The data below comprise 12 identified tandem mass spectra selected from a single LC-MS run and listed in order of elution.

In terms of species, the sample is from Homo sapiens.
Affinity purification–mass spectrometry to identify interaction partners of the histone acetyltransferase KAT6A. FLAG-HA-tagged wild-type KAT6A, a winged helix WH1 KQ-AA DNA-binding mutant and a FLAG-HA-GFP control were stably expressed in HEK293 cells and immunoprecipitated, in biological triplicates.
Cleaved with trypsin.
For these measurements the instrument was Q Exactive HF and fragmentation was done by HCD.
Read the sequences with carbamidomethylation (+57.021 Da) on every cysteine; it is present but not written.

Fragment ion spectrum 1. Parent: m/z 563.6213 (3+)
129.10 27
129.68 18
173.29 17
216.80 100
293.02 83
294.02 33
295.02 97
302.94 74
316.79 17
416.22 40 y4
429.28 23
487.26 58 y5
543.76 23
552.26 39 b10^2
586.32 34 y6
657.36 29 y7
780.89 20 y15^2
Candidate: KGYRHDSSTAVAGSPR
Confidence: 0.90

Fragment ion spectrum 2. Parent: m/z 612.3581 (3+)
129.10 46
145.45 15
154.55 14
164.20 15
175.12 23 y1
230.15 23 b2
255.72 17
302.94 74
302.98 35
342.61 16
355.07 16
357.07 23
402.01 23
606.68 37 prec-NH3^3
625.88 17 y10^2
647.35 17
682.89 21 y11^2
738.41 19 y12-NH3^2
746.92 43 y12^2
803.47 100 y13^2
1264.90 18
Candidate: TKLQNKEHVIEALRR
Confidence: 0.90

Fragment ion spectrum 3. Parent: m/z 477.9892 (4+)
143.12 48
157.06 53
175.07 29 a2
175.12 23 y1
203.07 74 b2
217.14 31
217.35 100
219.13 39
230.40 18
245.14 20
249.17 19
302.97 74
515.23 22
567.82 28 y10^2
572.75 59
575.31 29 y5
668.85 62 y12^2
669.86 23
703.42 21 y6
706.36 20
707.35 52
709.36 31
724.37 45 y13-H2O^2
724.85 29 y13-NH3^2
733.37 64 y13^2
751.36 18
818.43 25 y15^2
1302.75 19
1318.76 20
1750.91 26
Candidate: SDAGLESDTAMKKGETLR
Confidence: 0.90

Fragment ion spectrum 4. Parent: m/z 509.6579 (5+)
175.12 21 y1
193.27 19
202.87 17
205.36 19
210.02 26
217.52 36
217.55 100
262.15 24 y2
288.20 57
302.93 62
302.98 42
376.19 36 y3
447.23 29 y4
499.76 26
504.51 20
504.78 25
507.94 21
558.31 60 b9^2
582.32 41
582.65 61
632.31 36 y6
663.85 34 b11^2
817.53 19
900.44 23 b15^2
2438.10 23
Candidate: CGKKKVWLDPNETNEIANANSR
Confidence: 0.90

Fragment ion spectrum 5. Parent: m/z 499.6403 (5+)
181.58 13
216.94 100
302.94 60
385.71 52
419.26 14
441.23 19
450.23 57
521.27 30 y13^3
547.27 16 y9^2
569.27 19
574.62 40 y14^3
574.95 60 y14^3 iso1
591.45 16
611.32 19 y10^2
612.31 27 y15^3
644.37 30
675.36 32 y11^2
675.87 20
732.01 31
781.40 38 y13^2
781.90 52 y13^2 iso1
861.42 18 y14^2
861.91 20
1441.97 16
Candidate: VSDGDWICPDKKCGNVNFARR
Confidence: 0.90

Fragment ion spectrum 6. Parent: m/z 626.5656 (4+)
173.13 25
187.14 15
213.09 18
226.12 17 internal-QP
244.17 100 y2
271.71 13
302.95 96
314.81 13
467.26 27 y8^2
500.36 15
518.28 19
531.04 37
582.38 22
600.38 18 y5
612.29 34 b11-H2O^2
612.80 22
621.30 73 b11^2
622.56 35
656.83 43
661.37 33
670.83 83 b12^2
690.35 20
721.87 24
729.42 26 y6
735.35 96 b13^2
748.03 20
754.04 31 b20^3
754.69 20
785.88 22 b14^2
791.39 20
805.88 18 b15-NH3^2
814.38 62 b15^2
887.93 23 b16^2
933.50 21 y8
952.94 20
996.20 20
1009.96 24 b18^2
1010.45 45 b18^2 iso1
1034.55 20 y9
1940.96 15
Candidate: DLRRDEQPSGSVETGFEDKIPK
Confidence: 0.90

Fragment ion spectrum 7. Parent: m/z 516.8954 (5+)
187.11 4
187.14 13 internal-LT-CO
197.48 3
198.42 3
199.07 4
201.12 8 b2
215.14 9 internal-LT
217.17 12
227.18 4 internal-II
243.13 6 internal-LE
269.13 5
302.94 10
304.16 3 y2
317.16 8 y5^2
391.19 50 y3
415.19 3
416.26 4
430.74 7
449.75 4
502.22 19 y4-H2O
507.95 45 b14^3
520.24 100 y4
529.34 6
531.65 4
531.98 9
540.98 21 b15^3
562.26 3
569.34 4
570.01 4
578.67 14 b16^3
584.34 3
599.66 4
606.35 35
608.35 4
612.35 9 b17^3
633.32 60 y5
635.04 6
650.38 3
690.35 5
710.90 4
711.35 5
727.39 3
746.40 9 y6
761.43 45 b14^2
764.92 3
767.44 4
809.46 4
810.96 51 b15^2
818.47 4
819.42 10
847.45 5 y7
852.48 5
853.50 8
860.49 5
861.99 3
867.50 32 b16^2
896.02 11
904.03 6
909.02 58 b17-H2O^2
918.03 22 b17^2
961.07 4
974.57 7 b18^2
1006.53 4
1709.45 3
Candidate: SIIRNVKGPVREGDVLTLLESER
Confidence: 0.90

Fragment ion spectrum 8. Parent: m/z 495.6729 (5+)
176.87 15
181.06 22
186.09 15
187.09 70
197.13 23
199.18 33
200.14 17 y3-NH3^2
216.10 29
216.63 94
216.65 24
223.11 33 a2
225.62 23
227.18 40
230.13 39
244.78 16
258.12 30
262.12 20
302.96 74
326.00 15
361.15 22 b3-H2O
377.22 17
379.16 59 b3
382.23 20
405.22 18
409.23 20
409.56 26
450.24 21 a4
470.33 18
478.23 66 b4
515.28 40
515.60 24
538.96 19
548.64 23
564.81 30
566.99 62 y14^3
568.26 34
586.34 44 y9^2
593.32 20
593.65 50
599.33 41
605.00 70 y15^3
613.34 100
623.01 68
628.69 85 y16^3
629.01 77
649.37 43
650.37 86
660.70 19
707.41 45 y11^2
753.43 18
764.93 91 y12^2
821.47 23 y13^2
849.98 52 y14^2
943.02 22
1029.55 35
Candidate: YSQVLANGLDNKLREDLERLK
Confidence: 0.90

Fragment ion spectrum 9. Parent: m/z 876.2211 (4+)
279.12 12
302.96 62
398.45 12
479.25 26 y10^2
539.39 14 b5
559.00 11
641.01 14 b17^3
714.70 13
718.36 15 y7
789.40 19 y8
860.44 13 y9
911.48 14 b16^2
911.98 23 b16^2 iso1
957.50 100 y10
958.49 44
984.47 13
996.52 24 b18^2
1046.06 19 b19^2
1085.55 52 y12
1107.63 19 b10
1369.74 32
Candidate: LAIKLPDDQIPKTNCNVAVINVGAPAAGMNAAVR
Confidence: 0.90

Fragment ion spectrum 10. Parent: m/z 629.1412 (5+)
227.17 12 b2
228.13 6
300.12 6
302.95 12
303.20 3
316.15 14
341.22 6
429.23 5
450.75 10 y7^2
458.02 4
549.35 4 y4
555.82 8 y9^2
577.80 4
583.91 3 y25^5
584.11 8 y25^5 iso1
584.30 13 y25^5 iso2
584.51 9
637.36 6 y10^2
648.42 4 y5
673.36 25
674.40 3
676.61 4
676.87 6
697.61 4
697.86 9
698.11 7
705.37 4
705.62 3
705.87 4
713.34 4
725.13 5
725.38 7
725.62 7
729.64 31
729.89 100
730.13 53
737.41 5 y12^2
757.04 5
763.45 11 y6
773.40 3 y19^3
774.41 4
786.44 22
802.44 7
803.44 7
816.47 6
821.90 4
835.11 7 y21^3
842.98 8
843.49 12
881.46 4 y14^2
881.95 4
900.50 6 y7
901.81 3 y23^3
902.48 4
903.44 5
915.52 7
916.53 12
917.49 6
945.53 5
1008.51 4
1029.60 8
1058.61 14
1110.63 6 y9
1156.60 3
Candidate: LIPDSIGKDIEKACQSIYPLHDVFVRK
Confidence: 0.90

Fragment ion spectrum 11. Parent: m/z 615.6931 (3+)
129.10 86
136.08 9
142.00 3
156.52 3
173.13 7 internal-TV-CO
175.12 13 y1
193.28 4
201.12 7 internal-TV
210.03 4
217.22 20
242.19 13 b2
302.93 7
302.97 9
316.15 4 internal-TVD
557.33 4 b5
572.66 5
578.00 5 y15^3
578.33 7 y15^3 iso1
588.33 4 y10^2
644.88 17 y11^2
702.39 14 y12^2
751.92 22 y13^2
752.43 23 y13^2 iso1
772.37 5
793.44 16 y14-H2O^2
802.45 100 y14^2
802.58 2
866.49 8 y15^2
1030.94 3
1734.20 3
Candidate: IKTVDISMILSEAIRR
Confidence: 0.90

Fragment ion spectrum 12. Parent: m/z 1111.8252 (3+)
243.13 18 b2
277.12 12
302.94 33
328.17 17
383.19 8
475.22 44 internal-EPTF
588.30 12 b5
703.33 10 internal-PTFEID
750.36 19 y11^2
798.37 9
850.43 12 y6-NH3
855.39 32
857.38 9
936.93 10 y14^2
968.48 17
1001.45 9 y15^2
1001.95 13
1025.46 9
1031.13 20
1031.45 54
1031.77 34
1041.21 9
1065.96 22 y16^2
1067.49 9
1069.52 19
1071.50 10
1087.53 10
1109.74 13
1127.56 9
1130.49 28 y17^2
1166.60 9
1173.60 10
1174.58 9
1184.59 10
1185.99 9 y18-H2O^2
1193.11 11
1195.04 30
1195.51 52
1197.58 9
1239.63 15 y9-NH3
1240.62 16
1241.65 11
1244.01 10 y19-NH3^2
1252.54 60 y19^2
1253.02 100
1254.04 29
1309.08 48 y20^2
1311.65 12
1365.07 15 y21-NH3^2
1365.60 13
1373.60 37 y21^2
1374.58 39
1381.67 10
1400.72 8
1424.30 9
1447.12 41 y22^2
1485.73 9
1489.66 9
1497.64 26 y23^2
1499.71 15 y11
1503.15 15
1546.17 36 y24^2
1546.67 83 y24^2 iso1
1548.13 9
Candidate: LEPTFEIDEEEEEEDENELFPREYFR
Confidence: 0.90